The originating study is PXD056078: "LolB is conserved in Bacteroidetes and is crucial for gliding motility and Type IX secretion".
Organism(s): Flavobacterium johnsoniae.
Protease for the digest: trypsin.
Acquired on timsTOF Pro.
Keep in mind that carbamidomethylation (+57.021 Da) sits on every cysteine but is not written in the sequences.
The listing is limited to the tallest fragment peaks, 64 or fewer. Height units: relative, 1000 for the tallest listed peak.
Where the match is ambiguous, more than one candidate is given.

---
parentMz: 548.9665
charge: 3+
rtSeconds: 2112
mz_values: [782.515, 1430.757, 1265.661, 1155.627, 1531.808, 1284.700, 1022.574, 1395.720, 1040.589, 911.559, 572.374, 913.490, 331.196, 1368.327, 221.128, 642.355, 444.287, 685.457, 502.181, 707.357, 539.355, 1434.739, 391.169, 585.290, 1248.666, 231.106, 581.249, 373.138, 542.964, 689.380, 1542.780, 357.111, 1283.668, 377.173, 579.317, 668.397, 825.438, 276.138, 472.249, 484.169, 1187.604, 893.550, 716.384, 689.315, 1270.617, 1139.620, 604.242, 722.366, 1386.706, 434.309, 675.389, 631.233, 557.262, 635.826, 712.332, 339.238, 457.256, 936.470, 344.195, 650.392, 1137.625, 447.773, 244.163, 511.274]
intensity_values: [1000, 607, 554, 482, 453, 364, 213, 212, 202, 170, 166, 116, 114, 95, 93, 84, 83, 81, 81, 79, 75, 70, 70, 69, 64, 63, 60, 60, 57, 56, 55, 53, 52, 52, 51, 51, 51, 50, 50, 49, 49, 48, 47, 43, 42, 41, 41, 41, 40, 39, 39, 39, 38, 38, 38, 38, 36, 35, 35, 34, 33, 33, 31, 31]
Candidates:
1. LTFQDEEPIKLSPK - 0.99
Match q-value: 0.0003 | Source protein: DNA-binding response regulator, OmpR family, contains REC and winged-helix (WHTH) domain (SAMN05444388_104116, A0A1M5MBT7) | Protein's organism: Flavobacterium johnsoniae | Peptide ends: one end was not made by the enzyme
Fragment matches:
ion	m/z
y2	244.163
y3	331.196
y4	444.287
y5	572.374
y6	685.457
y7	782.515
y8	911.559
y9	1040.589
y10	1155.627
y11	1283.668
y11^2	642.355
y12	1430.757
y13	1531.808
y13^3	511.274
y8-H2O	893.550
y8-NH3^2	447.773
y9-H2O	1022.574
y10-H2O	1137.625
y11-H2O	1265.661
y12-NH3^2	707.357
b3-H2O	344.195
b4-H2O	472.249
prec-H2O^3	542.964
internal PIK	339.238
internal QDE	373.138
internal QDEE	502.181
internal PIKLS	539.355